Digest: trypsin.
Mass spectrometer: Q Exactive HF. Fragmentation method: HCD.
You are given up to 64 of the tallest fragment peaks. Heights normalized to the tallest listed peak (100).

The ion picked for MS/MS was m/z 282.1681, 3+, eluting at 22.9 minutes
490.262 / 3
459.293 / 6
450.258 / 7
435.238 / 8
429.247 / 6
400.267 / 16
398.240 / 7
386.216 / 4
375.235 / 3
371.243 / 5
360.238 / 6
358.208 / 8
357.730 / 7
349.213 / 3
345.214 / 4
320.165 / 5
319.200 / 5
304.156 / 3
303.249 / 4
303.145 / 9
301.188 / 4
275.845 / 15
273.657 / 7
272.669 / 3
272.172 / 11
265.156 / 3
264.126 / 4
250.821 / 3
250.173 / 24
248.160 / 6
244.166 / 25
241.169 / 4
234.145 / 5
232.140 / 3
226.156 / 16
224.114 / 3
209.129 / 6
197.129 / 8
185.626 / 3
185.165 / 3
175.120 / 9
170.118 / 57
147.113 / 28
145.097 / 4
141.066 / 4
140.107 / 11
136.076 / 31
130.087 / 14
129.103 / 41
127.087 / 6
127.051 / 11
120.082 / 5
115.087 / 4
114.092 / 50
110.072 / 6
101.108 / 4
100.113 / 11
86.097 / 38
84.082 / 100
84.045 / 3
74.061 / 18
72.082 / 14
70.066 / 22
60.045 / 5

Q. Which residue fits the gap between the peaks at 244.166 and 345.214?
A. The match is threonine (T): gap 101.048, residue mass 101.048.

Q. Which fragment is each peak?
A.
m/z 147.11: y1 +K
m/z 74.06: y1 2+
m/z 244.17: y2 +P
m/z 345.21: y3 +T
m/z 301.19: b3 +KAT
m/z 358.21: b4 +G
m/z 429.25: b5 +A
m/z 129.10: y1-H2O
m/z 130.09: y1-NH3
m/z 226.16: y2-H2O
m/z 398.24: y4-H2O
m/z 101.11: a1
m/z 70.07: Imm-P
m/z 84.08: Imm-K-NH3

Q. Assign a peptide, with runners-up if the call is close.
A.
* KATGAATPK (99%)

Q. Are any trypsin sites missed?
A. Missed after K1; count 1.